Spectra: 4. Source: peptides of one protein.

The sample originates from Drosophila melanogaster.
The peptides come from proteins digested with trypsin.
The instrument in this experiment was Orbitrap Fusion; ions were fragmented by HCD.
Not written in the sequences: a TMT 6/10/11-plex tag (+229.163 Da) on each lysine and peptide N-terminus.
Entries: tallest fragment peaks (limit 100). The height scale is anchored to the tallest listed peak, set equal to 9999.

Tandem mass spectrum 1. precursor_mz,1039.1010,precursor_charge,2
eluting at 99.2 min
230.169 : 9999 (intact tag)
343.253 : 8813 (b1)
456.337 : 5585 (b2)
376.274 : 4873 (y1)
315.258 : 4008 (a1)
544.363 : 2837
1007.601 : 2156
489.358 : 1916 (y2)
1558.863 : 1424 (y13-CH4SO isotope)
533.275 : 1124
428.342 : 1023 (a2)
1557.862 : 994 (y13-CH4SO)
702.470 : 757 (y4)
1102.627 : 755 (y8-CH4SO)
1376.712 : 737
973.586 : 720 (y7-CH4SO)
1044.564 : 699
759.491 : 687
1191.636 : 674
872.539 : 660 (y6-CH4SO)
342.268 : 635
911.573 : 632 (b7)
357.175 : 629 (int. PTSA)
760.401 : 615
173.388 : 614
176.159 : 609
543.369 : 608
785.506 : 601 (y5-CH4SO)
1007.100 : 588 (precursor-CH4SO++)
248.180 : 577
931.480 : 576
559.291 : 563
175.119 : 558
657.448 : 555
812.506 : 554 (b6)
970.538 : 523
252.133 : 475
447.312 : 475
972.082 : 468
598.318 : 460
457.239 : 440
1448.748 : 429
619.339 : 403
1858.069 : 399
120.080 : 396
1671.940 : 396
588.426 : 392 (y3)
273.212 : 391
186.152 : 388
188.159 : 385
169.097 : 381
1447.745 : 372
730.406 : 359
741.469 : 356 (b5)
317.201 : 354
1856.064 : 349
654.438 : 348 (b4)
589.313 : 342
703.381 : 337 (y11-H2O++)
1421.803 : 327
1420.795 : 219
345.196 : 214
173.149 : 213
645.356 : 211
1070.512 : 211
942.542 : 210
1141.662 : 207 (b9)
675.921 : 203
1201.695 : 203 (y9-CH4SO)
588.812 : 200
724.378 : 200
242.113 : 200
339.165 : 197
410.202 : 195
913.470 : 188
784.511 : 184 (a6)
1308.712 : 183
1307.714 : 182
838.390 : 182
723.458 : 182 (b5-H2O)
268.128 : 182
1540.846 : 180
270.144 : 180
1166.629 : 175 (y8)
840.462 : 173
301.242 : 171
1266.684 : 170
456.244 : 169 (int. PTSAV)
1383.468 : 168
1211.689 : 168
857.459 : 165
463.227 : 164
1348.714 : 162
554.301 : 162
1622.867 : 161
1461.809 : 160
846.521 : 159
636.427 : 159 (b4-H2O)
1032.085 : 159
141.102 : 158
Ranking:
#1 IIPTSAVETSM[Oxidation]NVIK (very strong, 99%)

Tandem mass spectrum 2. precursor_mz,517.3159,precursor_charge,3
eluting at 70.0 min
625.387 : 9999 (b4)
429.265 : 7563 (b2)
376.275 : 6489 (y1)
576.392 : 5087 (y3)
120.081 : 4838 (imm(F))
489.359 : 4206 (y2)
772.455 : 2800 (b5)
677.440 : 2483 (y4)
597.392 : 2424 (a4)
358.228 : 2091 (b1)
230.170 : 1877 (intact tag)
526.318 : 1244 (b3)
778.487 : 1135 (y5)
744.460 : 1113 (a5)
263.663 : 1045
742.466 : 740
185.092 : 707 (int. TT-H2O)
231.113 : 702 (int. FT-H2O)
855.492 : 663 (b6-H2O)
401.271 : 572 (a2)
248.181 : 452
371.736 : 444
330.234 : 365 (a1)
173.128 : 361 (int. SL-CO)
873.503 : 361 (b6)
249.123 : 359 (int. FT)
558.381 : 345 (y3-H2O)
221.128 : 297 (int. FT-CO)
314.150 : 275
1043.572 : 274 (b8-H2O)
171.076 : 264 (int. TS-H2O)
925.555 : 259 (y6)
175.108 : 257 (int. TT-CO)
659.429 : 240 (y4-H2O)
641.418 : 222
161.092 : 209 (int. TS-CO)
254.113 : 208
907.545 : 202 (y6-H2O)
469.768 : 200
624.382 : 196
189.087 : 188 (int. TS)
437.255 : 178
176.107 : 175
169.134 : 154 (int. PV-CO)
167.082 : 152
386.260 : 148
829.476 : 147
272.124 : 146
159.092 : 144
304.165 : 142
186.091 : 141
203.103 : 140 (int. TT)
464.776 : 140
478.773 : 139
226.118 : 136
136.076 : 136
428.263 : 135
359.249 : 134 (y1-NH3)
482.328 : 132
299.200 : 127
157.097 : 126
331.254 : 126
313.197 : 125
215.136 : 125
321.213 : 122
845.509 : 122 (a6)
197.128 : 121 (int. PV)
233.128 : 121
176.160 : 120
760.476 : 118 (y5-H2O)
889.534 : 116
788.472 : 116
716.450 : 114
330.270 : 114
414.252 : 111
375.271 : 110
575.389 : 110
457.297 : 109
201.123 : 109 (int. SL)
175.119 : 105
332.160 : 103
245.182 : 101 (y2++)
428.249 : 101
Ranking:
#1 QAPVFTTSLK (very strong, 99%)

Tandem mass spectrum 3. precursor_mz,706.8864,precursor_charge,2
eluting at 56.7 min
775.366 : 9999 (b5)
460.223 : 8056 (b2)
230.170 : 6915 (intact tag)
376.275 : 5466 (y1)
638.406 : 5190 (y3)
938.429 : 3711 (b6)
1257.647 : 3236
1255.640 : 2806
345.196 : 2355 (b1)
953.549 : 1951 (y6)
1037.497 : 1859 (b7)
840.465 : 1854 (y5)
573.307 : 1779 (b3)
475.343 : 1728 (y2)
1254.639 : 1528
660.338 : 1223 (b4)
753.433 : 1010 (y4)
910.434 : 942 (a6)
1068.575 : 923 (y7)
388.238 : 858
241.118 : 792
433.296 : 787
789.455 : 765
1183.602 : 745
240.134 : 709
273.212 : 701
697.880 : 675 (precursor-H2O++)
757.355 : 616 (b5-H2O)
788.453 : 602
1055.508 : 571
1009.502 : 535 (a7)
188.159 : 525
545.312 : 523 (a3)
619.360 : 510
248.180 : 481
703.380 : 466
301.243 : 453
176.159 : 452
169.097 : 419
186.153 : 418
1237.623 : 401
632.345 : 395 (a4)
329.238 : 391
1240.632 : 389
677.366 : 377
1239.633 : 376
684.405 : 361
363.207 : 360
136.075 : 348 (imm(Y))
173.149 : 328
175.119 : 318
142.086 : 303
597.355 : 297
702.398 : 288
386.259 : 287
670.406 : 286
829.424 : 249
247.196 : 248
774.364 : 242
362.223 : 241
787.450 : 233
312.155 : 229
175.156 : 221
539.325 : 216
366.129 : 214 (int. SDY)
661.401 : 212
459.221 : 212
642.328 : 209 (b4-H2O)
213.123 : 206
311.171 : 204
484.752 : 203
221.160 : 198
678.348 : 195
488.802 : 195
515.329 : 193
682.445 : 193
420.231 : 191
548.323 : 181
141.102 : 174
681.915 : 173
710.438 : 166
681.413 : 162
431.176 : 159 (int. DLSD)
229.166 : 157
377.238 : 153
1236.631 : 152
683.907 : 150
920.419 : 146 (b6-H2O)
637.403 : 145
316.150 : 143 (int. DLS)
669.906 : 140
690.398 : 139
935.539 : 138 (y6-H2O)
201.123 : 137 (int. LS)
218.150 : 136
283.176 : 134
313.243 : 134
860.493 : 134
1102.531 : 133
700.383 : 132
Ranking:
#1 DDLSDYVK (very strong, 99%)
Probable co-eluting peptide: GVDQAEMVPSSVANEK, charge 3, m/z 707.04; its peaks: b2 386.26, y3 619.36, y4 690.40, b5 700.38, b6 829.42

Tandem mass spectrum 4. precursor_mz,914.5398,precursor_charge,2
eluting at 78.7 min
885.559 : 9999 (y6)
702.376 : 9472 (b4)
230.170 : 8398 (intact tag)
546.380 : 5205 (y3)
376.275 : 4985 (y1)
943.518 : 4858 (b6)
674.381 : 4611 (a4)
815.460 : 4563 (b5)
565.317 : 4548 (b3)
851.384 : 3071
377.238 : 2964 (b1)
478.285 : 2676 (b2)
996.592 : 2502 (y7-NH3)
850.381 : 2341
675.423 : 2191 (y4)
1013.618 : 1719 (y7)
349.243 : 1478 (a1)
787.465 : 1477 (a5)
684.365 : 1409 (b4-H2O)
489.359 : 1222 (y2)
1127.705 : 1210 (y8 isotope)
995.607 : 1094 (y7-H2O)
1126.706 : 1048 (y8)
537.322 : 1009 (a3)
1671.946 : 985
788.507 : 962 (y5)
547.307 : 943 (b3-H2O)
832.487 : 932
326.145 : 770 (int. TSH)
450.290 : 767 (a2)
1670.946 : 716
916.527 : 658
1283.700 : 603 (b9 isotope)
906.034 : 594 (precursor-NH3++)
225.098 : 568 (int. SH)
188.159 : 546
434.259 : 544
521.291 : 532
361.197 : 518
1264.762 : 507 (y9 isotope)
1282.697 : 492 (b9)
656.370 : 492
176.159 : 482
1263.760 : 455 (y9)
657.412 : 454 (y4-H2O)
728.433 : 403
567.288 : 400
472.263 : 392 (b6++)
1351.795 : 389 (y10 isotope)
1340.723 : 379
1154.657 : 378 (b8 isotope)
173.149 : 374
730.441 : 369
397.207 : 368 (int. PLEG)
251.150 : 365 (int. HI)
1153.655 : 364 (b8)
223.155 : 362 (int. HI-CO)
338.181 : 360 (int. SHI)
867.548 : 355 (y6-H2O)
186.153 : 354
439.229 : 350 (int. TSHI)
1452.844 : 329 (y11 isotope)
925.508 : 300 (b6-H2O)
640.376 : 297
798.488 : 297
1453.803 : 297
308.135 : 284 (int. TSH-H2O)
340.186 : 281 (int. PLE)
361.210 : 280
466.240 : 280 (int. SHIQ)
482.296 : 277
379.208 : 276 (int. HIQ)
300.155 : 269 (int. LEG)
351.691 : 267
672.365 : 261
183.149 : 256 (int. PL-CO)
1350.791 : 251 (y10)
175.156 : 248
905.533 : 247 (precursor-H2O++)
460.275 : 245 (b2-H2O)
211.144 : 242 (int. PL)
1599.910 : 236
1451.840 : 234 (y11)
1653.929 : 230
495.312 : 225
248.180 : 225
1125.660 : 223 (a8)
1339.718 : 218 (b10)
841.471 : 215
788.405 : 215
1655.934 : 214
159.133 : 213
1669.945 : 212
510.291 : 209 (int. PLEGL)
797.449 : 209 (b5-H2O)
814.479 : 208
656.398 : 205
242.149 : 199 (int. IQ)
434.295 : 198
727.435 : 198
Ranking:
#1 FTSHIQPLEGLK (very strong, 99%)

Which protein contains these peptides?
Titin (sls, Q9I7U4).